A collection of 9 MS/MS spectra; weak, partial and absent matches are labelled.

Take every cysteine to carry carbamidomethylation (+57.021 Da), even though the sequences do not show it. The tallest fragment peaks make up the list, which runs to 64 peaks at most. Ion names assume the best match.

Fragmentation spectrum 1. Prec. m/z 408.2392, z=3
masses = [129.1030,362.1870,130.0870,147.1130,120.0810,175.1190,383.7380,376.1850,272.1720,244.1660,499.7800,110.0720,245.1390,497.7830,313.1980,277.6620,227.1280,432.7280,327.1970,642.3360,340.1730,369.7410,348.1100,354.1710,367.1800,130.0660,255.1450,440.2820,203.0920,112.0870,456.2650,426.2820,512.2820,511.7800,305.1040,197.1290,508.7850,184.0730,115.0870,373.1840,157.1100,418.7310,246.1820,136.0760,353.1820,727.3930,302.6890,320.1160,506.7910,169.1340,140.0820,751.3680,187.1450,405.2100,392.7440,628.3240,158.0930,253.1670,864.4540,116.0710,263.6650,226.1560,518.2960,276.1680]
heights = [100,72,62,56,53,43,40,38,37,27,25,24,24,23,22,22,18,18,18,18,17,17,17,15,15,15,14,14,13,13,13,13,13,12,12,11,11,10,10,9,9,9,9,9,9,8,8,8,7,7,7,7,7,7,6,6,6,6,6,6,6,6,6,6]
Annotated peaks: [(147.1130, "y1 +K"), (246.1820, "y2 +V"), (157.1100, "b2²⁺ +RR"), (751.3680, "b6"), (376.1850, "b6²⁺"), (864.4540, "b7 +L"), (432.7280, "b7²⁺"), (129.1030, "y1-H2O"), (130.0870, "y1-NH3"), (277.6620, "b5-H3PO4²⁺"), (327.1970, "b6-H3PO4²⁺"), (367.1800, "b6-H2O²⁺"), (383.7380, "b7-H3PO4²⁺"), (440.2820, "b8-H3PO4²⁺"), (112.0870, "imm. R-NH3")]
Proposed peptide: RRAS[Phospho]TVLIVK - low, 60%; RRAST[Phospho]VLIVK - very low, 35%
Positional isomers that this scan does not fully resolve.

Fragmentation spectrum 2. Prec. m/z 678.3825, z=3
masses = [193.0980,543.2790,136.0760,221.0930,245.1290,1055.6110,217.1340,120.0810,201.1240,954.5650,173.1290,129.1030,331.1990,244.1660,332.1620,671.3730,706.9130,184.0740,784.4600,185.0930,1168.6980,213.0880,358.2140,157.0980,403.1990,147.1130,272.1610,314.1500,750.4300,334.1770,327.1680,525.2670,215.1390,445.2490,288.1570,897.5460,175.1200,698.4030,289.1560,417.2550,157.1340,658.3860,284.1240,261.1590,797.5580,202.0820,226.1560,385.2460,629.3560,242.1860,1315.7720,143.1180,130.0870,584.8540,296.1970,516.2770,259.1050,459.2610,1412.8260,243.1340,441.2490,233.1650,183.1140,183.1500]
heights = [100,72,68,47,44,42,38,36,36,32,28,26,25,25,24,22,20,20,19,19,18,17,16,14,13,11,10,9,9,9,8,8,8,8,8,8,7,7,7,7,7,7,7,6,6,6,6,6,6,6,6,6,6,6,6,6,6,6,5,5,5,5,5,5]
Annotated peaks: [(147.1130, "y1 +K"), (244.1660, "y2 +P"), (331.1990, "y3 +S"), (543.2790, "y5 +PD"), (671.3730, "y6 +K"), (784.4600, "y7 +L"), (897.5460, "y8 +L"), (954.5650, "y9 +G"), (1055.6110, "y10 +T"), (1168.6980, "y11 +L"), (584.8540, "y11²⁺"), (1315.7720, "y12 +F"), (658.3860, "y12²⁺"), (1412.8260, "y13 +P"), (706.9130, "y13²⁺"), (750.4300, "y14²⁺ +S"), (221.0930, "b2 +GY"), (334.1770, "b3 +I"), (129.1030, "y1-H2O"), (130.0870, "y1-NH3"), (226.1560, "y2-H2O"), (157.0980, "y3-H2O²⁺"), (525.2670, "y5-H2O"), (698.4030, "y13-NH3²⁺"), (403.1990, "b4-H2O"), (193.0980, "a2"), (173.1290, "int. IS-CO"), (183.1140, "int. IS-H2O"), (185.0930, "int. SP"), (201.1240, "int. IS"), (213.0880, "int. PD"), (215.1390, "int. LT"), (217.1340, "int. PF-CO"), (233.1650, "int. FL-CO"), (242.1860, "int. LK"), (245.1290, "int. PF"), (261.1590, "int. FL"), (272.1610, "int. LTG"), (288.1570, "int. SLS"), (314.1500, "int. SPF-H2O"), (332.1620, "int. SPF"), (358.2140, "int. PFL"), (385.2460, "int. LTGL"), (445.2490, "int. LSPF"), (459.2610, "int. PFLT"), (120.0810, "imm. F"), (136.0760, "imm. Y")]
Proposed peptide: GYISLSPFLTGLLKPDSPK - very high, 99%
Mods: none
Elemental formula: C96H153N21O27
Precursor mass error: +0.6 ppm
Order taken from the database: G1-Y2, S4-L5, P15-D16

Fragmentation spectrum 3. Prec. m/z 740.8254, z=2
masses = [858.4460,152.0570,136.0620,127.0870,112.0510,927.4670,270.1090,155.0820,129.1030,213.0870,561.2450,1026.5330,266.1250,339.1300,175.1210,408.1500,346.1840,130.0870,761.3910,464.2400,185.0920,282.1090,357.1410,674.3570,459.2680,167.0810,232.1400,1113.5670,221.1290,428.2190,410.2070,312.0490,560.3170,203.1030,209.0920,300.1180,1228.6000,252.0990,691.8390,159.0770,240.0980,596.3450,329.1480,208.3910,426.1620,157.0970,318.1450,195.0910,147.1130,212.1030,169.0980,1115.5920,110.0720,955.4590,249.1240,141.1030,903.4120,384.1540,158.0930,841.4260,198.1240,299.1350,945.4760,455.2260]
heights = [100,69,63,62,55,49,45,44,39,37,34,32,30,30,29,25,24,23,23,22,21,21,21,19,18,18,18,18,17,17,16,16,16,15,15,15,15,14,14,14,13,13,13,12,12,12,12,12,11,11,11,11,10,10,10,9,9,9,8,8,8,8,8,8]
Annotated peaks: [(175.1210, "y1 +R"), (232.1400, "y2 +G"), (346.1840, "y3 +N"), (459.2680, "y4 +L"), (560.3170, "y5 +T"), (674.3570, "y6 +N"), (761.3910, "y7 +S"), (858.4460, "y8 +P"), (155.0820, "b2 +GP"), (270.1090, "b3 +D"), (357.1410, "b4 +S"), (158.0930, "y1-NH3"), (841.4260, "y8-NH3"), (927.4670, "y9-H3PO4"), (464.2400, "y9-H3PO4²⁺"), (1026.5330, "y10-H3PO4"), (1113.5670, "y11-H3PO4"), (1228.6000, "y12-H3PO4"), (252.0990, "b3-H2O"), (339.1300, "b4-H2O"), (127.0870, "a2"), (329.1480, "a4"), (691.8390, "precursor-H3PO4²⁺"), (157.0970, "int. PS-CO"), (167.0810, "int. PS-H2O"), (185.0920, "int. PS"), (213.0870, "int. PD"), (282.1090, "int. PDS-H2O"), (299.1350, "int. PSN"), (300.1180, "int. PDS")]
Proposed peptide: GPDSVS[Phospho]PSNTLNGR - very high, 99%
Mods: phosphorylation on S6
Elemental formula: C56H94N19O26P
Precursor mass error: +0.5 ppm
Order taken from the database: G1-P2, V5-S6

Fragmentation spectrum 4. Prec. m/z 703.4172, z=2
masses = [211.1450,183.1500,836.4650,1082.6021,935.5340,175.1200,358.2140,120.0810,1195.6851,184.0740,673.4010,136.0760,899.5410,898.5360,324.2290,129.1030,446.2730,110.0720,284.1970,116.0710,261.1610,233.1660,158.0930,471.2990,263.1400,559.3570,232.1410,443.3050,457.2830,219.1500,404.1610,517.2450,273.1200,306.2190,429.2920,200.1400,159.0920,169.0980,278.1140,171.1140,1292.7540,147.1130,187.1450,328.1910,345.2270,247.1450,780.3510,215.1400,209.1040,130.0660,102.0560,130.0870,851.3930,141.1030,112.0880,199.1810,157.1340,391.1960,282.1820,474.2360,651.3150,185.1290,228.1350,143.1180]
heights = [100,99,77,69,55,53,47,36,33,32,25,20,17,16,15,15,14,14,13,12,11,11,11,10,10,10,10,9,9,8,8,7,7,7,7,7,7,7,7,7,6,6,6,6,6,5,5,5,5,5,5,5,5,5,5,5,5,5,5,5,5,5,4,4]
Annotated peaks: [(175.1200, "y1 +R"), (232.1410, "y2 +G"), (345.2270, "y3 +I"), (446.2730, "y4 +T"), (559.3570, "y5 +L"), (673.4010, "y6 +N"), (836.4650, "y7 +Y"), (935.5340, "y8 +V"), (1082.6021, "y9 +F"), (1195.6851, "y10 +L"), (211.1450, "b2 +LP"), (324.2290, "b3 +L"), (471.2990, "b4 +F"), (158.0930, "y1-NH3"), (306.2190, "b3-H2O"), (183.1500, "a2"), (443.3050, "a4"), (143.1180, "int. IG-CO"), (171.1140, "int. IG"), (187.1450, "int. LT-CO"), (200.1400, "int. NL-CO"), (215.1400, "int. LT"), (219.1500, "int. FV-CO"), (228.1350, "int. NL"), (233.1660, "int. LF-CO"), (247.1450, "int. FV"), (261.1610, "int. LF"), (263.1400, "int. VY"), (278.1140, "int. YN"), (358.2140, "int. PLF"), (391.1960, "int. YNL"), (457.2830, "int. PLFV"), (112.0880, "imm. R-NH3"), (120.0810, "imm. F"), (136.0760, "imm. Y")]
Proposed peptide: LPLFVYNLTIGR - very high, 99%
Mods: none
Elemental formula: C68H108N16O16
Precursor mass error: +4.9 ppm
Order taken from the database: L1-P2

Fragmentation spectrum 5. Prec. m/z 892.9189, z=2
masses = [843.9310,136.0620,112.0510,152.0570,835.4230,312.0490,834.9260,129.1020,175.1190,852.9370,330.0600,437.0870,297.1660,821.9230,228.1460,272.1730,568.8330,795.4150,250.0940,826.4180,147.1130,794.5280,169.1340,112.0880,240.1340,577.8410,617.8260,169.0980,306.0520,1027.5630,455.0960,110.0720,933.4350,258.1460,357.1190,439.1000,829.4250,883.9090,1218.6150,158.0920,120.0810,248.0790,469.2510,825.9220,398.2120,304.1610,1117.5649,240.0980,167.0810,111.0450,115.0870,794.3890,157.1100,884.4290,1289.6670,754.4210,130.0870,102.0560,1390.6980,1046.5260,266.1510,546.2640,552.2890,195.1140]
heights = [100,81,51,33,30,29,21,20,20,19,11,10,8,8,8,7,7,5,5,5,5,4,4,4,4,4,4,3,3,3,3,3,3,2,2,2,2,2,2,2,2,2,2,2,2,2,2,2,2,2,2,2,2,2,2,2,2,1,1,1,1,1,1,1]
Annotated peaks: [(175.1190, "y1 +R"), (304.1610, "y2 +E"), (546.2640, "y5 +AGN"), (933.4350, "y10"), (1046.5260, "y11 +L"), (1117.5649, "y12 +A"), (1218.6150, "y13 +T"), (1390.6980, "y15 +TA"), (228.1460, "b2 +RA"), (157.1100, "y1-H2O"), (158.0920, "y1-NH3"), (297.1660, "b3-H3PO4"), (398.2120, "b4-H3PO4"), (469.2510, "b5-H3PO4"), (754.4210, "b8-H3PO4"), (843.9310, "precursor-H3PO4²⁺"), (883.9090, "precursor-H2O²⁺"), (102.0560, "imm. E"), (112.0880, "imm. R-NH3")]
Proposed peptide: RAS[Phospho]TATALSAAGTAGNER - very high, 99%
Mods: phosphorylation on S3
Elemental formula: C67H118N25O30P
Precursor mass error: +1.0 ppm
Order taken from the database: R1-A2, T4-A5, S9-T13, A14-N16

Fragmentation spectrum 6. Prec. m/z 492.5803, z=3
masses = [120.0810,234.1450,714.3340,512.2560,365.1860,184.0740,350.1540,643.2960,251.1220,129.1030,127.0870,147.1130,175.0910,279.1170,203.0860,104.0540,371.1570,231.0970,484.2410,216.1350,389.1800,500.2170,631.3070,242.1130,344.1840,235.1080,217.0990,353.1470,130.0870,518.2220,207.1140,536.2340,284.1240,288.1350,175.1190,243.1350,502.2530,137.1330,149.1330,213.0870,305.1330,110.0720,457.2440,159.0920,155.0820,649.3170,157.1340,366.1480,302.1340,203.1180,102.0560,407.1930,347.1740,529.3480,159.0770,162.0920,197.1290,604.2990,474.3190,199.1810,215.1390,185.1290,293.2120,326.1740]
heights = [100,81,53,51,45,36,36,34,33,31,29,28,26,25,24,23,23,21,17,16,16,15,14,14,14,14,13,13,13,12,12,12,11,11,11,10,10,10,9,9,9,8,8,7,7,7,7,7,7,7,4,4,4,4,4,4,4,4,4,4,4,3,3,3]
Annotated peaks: [(147.1130, "y1 +K"), (234.1450, "y2 +S"), (365.1860, "y3 +M"), (512.2560, "y4 +F"), (643.2960, "y5 +M"), (714.3340, "y6 +A"), (235.1080, "b2 +FS"), (407.1930, "b4 +AT"), (536.2340, "b5 +E"), (649.3170, "b6 +L"), (129.1030, "y1-H2O"), (130.0870, "y1-NH3"), (216.1350, "y2-H2O"), (347.1740, "y3-H2O"), (217.0990, "b2-H2O"), (288.1350, "b3-H2O"), (389.1800, "b4-H2O"), (518.2220, "b5-H2O"), (631.3070, "b6-H2O"), (207.1140, "a2"), (157.1340, "int. IA-CO"), (159.0770, "int. SA"), (175.0910, "int. AM-CO"), (185.1290, "int. IA"), (203.0860, "int. AM"), (213.0870, "int. TE-H2O"), (215.1390, "int. EL-CO"), (231.0970, "int. TE"), (243.1350, "int. EL"), (251.1220, "int. MF-CO"), (279.1170, "int. MF"), (284.1240, "int. ATE-H2O"), (302.1340, "int. ATE"), (326.1740, "int. TEL-H2O"), (344.1840, "int. TEL"), (350.1540, "int. AMF"), (366.1480, "int. FMS"), (102.0560, "imm. E"), (104.0540, "imm. M"), (120.0810, "imm. F")]
Proposed peptide: FSATELIAMFMSK - very high, 99%
Mods: none
Elemental formula: C67H106N14O19S2
Precursor mass error: -0.6 ppm
Order taken from the database: F1-S2, A3-T4

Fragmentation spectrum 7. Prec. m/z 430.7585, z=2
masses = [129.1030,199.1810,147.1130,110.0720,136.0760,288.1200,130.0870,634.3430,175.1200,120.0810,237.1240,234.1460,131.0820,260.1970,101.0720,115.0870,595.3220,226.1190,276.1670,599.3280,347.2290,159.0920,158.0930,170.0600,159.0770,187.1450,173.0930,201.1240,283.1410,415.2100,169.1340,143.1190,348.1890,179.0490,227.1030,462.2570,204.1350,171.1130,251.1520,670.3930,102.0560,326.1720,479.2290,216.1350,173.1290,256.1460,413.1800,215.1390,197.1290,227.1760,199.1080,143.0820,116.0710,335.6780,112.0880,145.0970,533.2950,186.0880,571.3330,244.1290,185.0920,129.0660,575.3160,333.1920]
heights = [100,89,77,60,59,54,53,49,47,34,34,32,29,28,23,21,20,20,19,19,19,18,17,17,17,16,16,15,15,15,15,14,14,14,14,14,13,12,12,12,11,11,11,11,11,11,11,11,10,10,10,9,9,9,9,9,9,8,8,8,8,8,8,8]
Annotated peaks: [(147.1130, "y1 +K"), (234.1460, "y2 +S"), (347.2290, "y3 +L"), (462.2570, "y4 +D"), (533.2950, "y5 +A"), (634.3430, "y6 +T"), (227.1760, "b2 +LI"), (129.1030, "y1-H2O"), (130.0870, "y1-NH3"), (216.1350, "y2-H2O"), (199.1810, "a2"), (288.1200, "int. TAD")]
Proposed peptide: LITADLSK - very high, 99%
Mods: none
Elemental formula: C38H69N9O13
Precursor mass error: +1.1 ppm
Order taken from the database: none

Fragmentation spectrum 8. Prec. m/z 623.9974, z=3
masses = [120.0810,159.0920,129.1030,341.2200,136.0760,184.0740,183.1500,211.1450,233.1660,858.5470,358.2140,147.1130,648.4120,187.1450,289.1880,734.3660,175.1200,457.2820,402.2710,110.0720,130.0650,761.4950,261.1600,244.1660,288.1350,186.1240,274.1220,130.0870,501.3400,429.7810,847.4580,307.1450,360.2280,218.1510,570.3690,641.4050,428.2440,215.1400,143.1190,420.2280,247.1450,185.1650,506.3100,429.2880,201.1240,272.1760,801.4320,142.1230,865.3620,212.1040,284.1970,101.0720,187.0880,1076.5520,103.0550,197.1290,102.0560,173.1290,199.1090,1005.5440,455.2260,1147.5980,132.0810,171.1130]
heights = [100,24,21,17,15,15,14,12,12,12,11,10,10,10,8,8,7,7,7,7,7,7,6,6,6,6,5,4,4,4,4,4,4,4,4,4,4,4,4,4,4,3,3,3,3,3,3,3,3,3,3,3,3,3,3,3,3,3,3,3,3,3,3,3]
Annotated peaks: [(147.1130, "y1 +K"), (218.1510, "y2 +A"), (289.1880, "y3 +A"), (402.2710, "y4 +L"), (501.3400, "y5 +V"), (648.4120, "y6 +F"), (761.4950, "y7 +L"), (858.5470, "y8 +P"), (429.7810, "y8²⁺"), (186.1240, "b2 +GK"), (865.3620, "b8"), (129.1030, "y1-H2O"), (130.0870, "y1-NH3"), (201.1240, "y2-NH3"), (284.1970, "int. VLA"), (358.2140, "int. FPL"), (360.2280, "int. LFV"), (457.2820, "int. PLFV"), (570.3690, "int. PLFVL"), (641.4050, "int. PLFVLA"), (102.0560, "imm. E"), (120.0810, "imm. F"), (136.0760, "imm. Y")]
Proposed peptide: GKEDYNSAFPLFVLAAK - very high, 99%
Mods: none
Elemental formula: C88H132N20O25
Precursor mass error: +1.7 ppm
Order taken from the database: G1-K2, E3-A8

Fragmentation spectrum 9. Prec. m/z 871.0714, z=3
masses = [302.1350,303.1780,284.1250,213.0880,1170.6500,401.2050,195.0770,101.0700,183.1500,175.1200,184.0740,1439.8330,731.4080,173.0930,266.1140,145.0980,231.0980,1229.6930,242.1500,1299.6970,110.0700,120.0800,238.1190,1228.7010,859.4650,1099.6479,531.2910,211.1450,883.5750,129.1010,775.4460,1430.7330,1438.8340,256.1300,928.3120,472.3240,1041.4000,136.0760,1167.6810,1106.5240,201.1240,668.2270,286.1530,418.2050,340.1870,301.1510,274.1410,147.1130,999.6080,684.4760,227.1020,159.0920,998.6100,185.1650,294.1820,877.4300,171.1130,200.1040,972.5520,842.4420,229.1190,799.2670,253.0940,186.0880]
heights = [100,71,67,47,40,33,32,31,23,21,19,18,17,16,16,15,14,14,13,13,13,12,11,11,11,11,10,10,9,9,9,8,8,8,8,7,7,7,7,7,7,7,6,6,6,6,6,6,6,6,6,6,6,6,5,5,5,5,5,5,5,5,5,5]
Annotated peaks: [(175.1200, "y1 +R"), (303.1780, "y2 +Q"), (418.2050, "y3 +D"), (531.2910, "y4 +L"), (731.4080, "y6 +SI"), (859.4650, "y7 +Q"), (972.5520, "y8 +L"), (1170.6500, "y10 +PT"), (1299.6970, "y11 +E"), (1430.7330, "y12 +M"), (231.0980, "b2 +[Acetyl]-ST"), (302.1350, "b3 +A"), (401.2050, "b4 +V"), (286.1530, "y2-NH3"), (842.4420, "y7-NH3"), (213.0880, "b2-H2O"), (284.1250, "b3-H2O"), (274.1410, "a3"), (145.0980, "int. TA-CO"), (171.1130, "int. AV"), (173.0930, "int. TA"), (186.0880, "int. NA"), (201.1240, "int. SI"), (227.1020, "int. EP"), (229.1190, "int. LD"), (242.1500, "int. LQ"), (253.0940, "int. DH"), (101.0700, "imm. Q"), (110.0700, "imm. H")]
Proposed peptide: [Acetyl]-STAVINADDDHMEPTLQSILDQR - high, 90%
Mods: acetylation on the N-terminus
Elemental formula: C108H175N31O42S
Precursor mass error: -11.8 ppm
Order taken from the database: S1-T2, I5-H11, P14-T15, S18-I19

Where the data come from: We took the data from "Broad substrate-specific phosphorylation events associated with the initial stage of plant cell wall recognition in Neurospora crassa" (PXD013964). Organism(s): Neurospora crassa. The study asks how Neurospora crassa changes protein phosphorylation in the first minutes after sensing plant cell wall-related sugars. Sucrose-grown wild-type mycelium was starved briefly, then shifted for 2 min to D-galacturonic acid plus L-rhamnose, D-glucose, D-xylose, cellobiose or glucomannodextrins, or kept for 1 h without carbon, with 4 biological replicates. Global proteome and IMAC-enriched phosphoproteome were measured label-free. Cleavage enzyme: trypsin. Instrument used: Q Exactive.